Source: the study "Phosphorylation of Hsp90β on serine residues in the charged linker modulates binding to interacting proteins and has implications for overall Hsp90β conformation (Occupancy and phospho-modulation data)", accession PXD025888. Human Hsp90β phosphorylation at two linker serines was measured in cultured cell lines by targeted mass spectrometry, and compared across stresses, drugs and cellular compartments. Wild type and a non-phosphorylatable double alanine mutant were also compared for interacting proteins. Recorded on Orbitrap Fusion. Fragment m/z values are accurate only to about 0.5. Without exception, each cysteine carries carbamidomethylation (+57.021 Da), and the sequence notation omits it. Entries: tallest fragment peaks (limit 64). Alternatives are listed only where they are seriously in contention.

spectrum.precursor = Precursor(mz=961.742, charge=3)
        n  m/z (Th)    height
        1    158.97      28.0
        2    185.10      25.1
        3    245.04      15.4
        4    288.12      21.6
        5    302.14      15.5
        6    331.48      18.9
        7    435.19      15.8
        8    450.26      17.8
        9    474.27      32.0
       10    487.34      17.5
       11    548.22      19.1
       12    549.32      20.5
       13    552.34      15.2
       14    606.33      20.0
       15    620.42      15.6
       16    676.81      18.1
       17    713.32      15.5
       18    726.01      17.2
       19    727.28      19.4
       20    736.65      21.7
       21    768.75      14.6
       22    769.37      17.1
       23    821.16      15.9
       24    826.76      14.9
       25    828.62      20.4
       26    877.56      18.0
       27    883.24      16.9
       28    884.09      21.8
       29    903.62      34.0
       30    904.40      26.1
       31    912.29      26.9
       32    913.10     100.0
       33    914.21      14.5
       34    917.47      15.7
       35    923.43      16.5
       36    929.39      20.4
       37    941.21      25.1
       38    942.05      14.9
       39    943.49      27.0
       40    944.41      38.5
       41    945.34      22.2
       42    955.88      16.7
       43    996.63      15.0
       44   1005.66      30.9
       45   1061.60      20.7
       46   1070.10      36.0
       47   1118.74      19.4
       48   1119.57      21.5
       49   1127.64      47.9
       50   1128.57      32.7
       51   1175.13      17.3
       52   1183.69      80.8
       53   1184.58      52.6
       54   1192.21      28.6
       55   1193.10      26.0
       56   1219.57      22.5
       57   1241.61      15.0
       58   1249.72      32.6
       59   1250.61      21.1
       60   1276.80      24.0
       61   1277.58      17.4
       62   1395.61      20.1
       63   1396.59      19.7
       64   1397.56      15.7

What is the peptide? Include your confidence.
TGEDEDEEDNDALLK[Label:13C(6)15N(2)]ENES[Phospho]PDVR[Label:13C(6)15N(4)]R[Label:13C(6)15N(4)]
Estimated probability: 99%
Not ruled out: none

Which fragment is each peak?
185.10 [y1], 450.26 [y3], 726.01 [y11²⁺], 158.97 [b2], 288.12 [b3], 548.22 [y4-NH3], 552.34 [y9-H3PO4²⁺], 620.42 [y10-H3PO4²⁺], 1005.66 [y17-H3PO4²⁺], 1070.10 [y18-H3PO4²⁺], 1127.64 [y19-H3PO4²⁺], 1192.21 [y20-H3PO4²⁺], 1249.72 [y21-H3PO4²⁺], 929.39 [parent-H3PO4³⁺], 955.88 [parent-H2O³⁺]

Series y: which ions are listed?
y1, y3 and y11.